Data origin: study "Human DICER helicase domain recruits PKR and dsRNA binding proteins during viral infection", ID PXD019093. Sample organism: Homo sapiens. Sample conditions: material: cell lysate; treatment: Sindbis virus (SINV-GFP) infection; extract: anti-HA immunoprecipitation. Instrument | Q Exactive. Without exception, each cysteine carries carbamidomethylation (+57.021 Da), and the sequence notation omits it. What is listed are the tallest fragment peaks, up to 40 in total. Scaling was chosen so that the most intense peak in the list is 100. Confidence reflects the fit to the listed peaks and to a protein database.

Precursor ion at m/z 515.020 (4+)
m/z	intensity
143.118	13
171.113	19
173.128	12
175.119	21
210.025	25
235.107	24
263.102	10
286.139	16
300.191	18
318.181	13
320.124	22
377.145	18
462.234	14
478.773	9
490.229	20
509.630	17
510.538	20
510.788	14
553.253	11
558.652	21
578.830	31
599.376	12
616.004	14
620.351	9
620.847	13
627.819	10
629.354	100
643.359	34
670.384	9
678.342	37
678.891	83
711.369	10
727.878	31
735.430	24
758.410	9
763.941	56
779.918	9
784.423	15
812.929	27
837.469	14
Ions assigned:
143.118: a2
171.113: b2
175.119: y1
235.107: internal DF-CO
263.102: internal DF
286.139: b3
300.191: y5-H3PO4^2+
318.181: internal FGL
320.124: internal GDF
377.145: internal GDFG
462.234: a5
478.773: y8-H3PO4^2+
490.229: b5
578.830: y10-H3PO4^2+
599.376: y5-H3PO4
627.819: y10^2+
629.354: y11-H3PO4^2+
678.342: y11^2+
678.891: y12-H3PO4^2+
727.878: y12^2+
735.430: y13-H3PO4^2+
763.941: y14-H3PO4^2+
784.423: y13^2+
812.929: y14^2+
837.469: y15-H3PO4^2+
Assignment: IGDFGLVTSLKNDGKRT(ph)R
Match confidence: fairly confident
Theoretical neutral mass: 2056.0467 Da
Matched intensity: 74%
Cleavages seen: 8 of 17
Protein's organism: Homo sapiens
Neutral mass: 2056.051 Da